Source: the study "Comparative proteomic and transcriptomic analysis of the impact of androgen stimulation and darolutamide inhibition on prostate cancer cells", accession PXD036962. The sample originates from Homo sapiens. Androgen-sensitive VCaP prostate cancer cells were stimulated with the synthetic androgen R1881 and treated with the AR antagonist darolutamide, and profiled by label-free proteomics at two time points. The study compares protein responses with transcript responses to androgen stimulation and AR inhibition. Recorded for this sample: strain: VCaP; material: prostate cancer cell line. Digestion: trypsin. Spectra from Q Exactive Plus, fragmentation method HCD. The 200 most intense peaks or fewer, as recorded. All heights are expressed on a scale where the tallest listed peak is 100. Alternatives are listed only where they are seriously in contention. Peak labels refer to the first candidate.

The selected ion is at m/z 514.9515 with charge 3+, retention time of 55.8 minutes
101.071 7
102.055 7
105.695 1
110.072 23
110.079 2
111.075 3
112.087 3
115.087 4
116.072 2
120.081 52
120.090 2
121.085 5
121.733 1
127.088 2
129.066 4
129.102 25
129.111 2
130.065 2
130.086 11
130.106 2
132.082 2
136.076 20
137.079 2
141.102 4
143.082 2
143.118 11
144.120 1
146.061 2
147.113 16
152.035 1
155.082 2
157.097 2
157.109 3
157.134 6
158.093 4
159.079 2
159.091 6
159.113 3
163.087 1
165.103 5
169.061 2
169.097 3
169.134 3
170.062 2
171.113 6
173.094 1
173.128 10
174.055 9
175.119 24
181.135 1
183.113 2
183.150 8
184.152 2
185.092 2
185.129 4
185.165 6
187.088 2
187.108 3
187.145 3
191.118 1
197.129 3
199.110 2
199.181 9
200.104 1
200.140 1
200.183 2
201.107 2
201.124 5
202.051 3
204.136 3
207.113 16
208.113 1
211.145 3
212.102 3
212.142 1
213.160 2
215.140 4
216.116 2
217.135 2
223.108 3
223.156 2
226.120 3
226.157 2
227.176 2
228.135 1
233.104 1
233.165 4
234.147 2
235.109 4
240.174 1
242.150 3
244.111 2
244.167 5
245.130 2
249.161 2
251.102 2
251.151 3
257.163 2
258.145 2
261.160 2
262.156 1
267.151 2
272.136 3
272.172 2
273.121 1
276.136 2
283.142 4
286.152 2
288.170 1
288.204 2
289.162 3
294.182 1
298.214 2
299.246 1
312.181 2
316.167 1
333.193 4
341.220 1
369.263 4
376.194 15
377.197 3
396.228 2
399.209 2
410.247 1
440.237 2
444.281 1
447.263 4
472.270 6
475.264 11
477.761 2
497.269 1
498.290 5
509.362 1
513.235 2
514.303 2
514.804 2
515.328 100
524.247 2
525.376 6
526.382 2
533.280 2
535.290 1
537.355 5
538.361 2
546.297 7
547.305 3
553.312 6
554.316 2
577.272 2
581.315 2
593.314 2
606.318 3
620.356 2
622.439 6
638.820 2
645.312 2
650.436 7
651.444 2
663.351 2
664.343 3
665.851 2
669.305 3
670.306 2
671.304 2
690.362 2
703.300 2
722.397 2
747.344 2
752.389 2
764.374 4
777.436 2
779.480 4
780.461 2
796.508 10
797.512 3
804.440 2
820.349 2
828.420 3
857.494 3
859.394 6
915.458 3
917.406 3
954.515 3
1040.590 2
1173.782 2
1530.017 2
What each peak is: y1 175.119 | y2 289.162 | y3 376.194 | y4 475.264 | y5 546.297 | y6 764.374 | y11^2+ 665.851 | y12^2+ 722.397 | b2 213.160 | b3 369.263 | b5 537.355 | b6 650.436 | b7 779.480 | y1-H2O 157.109 | y1-NH3 158.093 | y2-NH3 272.136 | y6-NH3 747.344 | a2 185.165 | a6 622.439 | imm(E) 102.055 | imm(R-NH3) 112.087 | imm(W) 159.091 | y3 iso1 377.197 | b5 iso1 538.361 | y5 iso1 547.305 | b6 iso1 651.444
Peptide candidates: {"VLRPALEW(diox)AVSNR": "90%"}
Modifications: dioxidation on W8 | Chemical formula: C68H111N21O20 | Monoisotopic mass: 1541.8314 Da | Share of listed intensity explained: 17% | Bond coverage: 11 of 12 | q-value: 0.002 | Taxon: Homo sapiens | Observed mass: 1541.833 Da | Residues the ladder does not order: P4-A5